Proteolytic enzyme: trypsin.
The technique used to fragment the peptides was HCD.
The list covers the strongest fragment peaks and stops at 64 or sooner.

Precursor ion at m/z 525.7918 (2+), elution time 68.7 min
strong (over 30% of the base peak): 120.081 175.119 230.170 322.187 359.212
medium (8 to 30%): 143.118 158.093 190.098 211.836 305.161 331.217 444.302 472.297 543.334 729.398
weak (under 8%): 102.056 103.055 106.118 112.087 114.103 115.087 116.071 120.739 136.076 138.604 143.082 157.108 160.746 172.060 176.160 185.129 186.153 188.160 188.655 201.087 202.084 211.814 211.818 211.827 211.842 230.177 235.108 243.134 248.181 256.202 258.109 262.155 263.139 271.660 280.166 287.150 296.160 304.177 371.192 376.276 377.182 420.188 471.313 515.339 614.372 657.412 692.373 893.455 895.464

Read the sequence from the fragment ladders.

For the precursor at m/z 525.7918 in charge state 2+, the neutral mass is 1049.569 Da.

y series (read from the C-terminus; start 19.018, water plus a proton):
y1 175.119: +156.101 = R
y2 322.187: +147.068 = F
y(n) 692.373: +370.186 = residues not identified by this step
What is left from the last y ion to MH+: 358.20 = E with the terminal +229.16

b-ion ladder, read starting at the N-terminus, from a single proton (1.007):
b1 359.212: +358.205 = E with the terminal +229.16
b2 472.297: +113.085 = L/I
b3 543.334: +71.037 = A
b4 614.372: +71.038 = A
b5 729.398: +115.026 = D
Delta (MH+ - H2O - last b): 303.17 = a gap that may be F + R (this step gives no order)

So the match is [TMT6plex]-EIAADFR, and its mass works out to 1049.571 Da. The ladders do not distinguish L from I.

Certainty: 99%
Marked peaks: imm. E at 102.06, imm. R-NH3 at 112.09, internal AA-CO at 115.09, imm. F at 120.08, internal AA at 143.08, y1-H2O at 157.11, y1-NH3 at 158.09, y1 at 175.12, internal IA at 185.13, whole tag at 230.17, internal AAD at 258.11, y2-H2O at 304.18, y2-NH3 at 305.16, y2 at 322.19, a1 at 331.22, b1 at 359.21, internal IAAD at 371.19, y3-NH3 at 420.19, a2 at 444.30, b2 at 472.30, a3 at 515.34, b3 at 543.33, b4 at 614.37, y6 at 692.37, b5 at 729.40